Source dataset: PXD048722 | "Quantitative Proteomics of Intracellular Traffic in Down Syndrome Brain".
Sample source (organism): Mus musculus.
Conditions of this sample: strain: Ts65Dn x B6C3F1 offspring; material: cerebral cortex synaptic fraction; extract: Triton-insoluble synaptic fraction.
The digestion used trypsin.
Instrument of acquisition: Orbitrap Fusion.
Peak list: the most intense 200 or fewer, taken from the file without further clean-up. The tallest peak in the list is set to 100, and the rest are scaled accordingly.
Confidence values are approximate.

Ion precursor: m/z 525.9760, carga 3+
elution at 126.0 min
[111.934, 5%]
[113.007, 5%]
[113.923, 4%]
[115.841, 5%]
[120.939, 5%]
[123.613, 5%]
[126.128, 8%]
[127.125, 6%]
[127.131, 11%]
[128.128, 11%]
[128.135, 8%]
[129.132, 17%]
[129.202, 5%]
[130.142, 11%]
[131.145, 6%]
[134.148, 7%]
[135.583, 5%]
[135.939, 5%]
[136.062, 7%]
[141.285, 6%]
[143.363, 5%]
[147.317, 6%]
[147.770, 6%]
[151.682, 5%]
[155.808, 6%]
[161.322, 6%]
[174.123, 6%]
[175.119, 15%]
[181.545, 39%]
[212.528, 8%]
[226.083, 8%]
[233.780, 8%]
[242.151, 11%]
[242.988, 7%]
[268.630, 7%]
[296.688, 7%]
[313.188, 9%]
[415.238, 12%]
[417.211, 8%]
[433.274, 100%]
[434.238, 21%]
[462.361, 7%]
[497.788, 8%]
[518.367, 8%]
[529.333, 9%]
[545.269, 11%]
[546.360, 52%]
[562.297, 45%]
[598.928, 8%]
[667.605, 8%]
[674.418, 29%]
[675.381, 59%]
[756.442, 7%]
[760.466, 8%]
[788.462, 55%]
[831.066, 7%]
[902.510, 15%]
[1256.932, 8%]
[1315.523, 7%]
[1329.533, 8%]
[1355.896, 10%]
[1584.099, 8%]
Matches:
1. [TMTpro]-QLQNIIQATSR (99%)
Molecular formula: C61[13C]7H119N19[15N]2O21 | Monoisotopic mass: 1574.9065 Da | Matched intensity: 66% | Cleavages seen: 8 of 10 | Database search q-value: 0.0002 | Protein match: Desmoplakin (Dsp, E9Q557) | Organism: Mus musculus | Precursor neutral mass: 1574.906 Da | Residues whose order the peaks leave open: A8-S10
Explained peaks: 126.13 tag reporter, 127.13 tag reporter, 127.13 tag reporter, 128.13 tag reporter, 128.14 tag reporter, 129.13 tag reporter, 130.14 tag reporter, 131.15 tag reporter, 134.15 tag reporter, 175.12 y(1), 242.15 LQ internal, 313.19 IQA internal, 417.21 y(4)-NH3, 433.27 b(1), 434.24 y(4), 518.37 a(2), 529.33 b(2)-NH3, 545.27 y(5)-NH3, 546.36 b(2), 562.30 y(5), 674.42 b(3), 675.38 y(6), 760.47 a(4), 788.46 b(4), 902.51 y(8)